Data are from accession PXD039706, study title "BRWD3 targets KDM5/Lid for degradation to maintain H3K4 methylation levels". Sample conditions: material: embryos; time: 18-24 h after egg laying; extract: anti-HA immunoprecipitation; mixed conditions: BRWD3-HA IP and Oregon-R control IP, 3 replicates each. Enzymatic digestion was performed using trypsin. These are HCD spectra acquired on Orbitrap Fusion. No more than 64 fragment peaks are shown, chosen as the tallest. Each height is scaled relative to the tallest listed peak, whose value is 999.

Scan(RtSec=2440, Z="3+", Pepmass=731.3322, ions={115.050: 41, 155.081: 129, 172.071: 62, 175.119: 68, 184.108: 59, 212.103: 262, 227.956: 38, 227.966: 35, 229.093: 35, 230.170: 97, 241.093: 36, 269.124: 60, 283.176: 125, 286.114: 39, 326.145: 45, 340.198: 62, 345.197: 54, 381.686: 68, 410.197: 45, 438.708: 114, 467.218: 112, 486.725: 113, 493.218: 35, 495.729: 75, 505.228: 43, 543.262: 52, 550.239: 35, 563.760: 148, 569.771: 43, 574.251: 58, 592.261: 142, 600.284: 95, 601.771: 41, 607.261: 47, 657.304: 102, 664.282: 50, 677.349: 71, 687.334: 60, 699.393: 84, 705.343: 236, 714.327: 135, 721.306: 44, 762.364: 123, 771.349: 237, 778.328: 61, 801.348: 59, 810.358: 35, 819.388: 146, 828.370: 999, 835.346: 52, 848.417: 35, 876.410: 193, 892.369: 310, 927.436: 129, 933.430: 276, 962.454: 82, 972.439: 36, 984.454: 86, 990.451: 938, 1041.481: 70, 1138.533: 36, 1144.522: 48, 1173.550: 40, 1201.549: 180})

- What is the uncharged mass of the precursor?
  Neutral mass = 3 × (m/z − 1.00728) = 2190.975 Da.

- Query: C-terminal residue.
  R = arginine.

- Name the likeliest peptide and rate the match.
  [TMT6plex]-DC[Carbamidomethyl]SLGGGGGPGGVGGGGGGGGGGM[Oxidation]R (prob. 99%)

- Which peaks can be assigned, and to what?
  {"828.37": "y12-CH4SO", "990.45": "b9", "892.37": "y12", "933.43": "b8", "212.10": "int(GGP)", "771.35": "y11-CH4SO", "705.34": "b4", "876.41": "b7", "1201.55": "b12", "819.39": "b6", "592.26": "b3", "714.33": "y10-CH4SO", "927.44": "y13-CH4SO", "155.08": "int(GP)", "762.36": "b5", "657.30": "y9-CH4SO", "230.17": "intact tag", "600.28": "y8-CH4SO", "962.45": "a9", "677.35": "a4", "1041.48": "y15-CH4SO", "175.12": "y1", "172.07": "int(GGG)", "778.33": "y10", "269.12": "int(GGGP)", "687.33": "b4-H2O", "574.25": "b3-H2O", "345.20": "b1", "835.35": "y11", "543.26": "y7-CH4SO", "664.28": "y8", "1144.52": "b11", "607.26": "y7", "721.31": "y9", "505.23": "b2", "569.77": "y16-CH4SO^2", "601.77": "y16^2", "115.05": "int(GG)", "1173.55": "a12", "972.44": "b9-H2O", "1138.53": "y16-CH4SO", "493.22": "y5", "229.09": "int(GGGG)", "550.24": "y6", "848.42": "a7"}

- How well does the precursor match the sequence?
  The mass error is +2.3 ppm, as the calculated m/z is 731.3305.